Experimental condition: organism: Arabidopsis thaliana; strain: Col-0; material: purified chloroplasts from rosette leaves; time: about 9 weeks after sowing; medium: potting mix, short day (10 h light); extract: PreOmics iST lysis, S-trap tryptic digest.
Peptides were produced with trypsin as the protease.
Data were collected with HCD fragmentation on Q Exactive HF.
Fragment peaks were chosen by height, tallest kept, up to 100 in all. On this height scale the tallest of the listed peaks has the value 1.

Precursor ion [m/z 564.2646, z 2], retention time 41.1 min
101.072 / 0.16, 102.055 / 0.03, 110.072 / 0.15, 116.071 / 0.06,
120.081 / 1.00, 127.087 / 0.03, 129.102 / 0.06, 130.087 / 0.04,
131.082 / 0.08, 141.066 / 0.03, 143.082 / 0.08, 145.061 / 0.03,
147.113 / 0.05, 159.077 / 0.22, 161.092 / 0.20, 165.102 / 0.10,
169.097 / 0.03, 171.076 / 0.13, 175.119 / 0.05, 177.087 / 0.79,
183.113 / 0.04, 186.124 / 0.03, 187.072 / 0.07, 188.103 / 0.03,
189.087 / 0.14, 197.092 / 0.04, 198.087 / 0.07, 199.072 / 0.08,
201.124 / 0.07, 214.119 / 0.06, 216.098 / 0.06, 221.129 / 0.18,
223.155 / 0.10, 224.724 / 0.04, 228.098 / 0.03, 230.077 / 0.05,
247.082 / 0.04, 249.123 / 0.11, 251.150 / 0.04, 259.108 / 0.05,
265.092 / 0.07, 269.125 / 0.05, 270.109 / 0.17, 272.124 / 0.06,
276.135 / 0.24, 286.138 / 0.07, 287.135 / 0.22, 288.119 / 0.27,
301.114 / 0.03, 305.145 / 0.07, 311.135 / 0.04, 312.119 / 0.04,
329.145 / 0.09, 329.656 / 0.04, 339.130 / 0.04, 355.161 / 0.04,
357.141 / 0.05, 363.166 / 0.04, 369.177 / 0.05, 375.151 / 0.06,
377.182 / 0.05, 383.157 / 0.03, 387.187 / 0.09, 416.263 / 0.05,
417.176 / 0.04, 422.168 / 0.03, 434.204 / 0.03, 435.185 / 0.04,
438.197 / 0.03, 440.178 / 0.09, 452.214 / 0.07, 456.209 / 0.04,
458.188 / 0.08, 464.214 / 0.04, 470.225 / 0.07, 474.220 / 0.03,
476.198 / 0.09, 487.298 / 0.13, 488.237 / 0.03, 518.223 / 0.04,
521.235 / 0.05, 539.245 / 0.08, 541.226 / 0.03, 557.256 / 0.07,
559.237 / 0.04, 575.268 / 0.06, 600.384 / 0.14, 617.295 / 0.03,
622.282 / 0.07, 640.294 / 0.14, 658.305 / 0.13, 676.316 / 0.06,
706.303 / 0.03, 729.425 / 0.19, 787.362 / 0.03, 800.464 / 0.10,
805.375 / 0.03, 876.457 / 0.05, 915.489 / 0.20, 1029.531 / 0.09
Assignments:
- 101.072: imm Q
- 102.055: imm E
- 120.081: imm F
- 159.077: y2-H2O
- 161.092: a2
- 171.076: b2-H2O
- 177.087: y2
- 183.113: internal-VT-H2O
- 187.072: internal-GE
- 188.103: internal-QS-CO
- 189.087: b2
- 198.087: internal-QS-H2O
- 201.124: internal-VT
- 216.098: internal-QS
- 221.129: internal-TF-CO
- 249.123: internal-TF
- 272.124: b3-H2O
- 276.135: internal-FQ
- 286.138: internal-GEV
- 287.135: y3-H2O
- 288.119: y3-NH3
- 305.145: y3
- 329.145: b4-H2O
- 363.166: internal-FQS
- 375.151: internal-STGE
- 377.182: internal-TFQ
- 387.187: internal-TGEV
- 434.204: y4-H2O
- 435.185: y4-NH3
- 452.214: y4
- 458.188: b5-H2O
- 464.214: internal-TFQS
- 476.198: b5
- 557.256: b6-H2O
- 575.268: b6
- 658.305: b7-H2O
- 676.316: b7
- 805.375: b8-H2O
Top hit: TSTGEVTFQSA (99%)
Formula: C47H74N12O20; Theoretical neutral mass: 1126.5142 Da; Matched intensity: 58%; Bond coverage: 6 of 10; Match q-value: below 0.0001; Residues the ladder does not order: T1-S2, T3-E5, S10-A11